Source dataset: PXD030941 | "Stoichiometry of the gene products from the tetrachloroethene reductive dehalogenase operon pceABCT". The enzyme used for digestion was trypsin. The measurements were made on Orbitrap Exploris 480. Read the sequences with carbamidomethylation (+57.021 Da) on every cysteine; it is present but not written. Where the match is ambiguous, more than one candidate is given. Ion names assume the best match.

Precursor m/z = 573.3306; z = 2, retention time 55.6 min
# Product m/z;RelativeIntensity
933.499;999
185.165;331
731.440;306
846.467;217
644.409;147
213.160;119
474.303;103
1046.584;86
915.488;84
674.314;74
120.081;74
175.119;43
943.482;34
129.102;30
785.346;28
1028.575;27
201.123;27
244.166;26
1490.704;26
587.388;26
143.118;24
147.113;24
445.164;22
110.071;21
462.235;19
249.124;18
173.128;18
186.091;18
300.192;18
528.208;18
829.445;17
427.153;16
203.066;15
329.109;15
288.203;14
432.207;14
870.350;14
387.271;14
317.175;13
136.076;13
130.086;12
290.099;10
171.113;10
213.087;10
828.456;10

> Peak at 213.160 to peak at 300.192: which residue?
Here the gap is 87.032, a match for serine (S) with its residue mass of 87.032.

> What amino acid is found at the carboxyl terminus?
Arginine, written R.

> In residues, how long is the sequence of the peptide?
It contains 11 residues.

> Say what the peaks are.
int. GI-CO = 143.118 | int. GI = 171.113 | int. LS-CO = 173.128 | y1 = 175.119 | a2 = 185.165 | int. LS = 201.123 | int. SN(deam) = 203.066 | b2 = 213.160 | y2 = 288.203 | int. SN(deam)S = 290.099 | b3 = 300.192 | y3 = 387.271 | y4 = 474.303 | y5 = 587.388 | y6 = 644.409 | y7 = 731.440 | y8-H2O = 828.456 | y8-NH3 = 829.445 | y8 = 846.467 | y9-H2O = 915.488 | y9 = 933.499 | y10-H2O = 1028.575 | y10 = 1046.584

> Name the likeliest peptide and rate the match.
VLSN(deam)SGISVIR - 0.99

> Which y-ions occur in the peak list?
y1, y2, y3, y4, y5, y6, y7, y8, y9 and y10.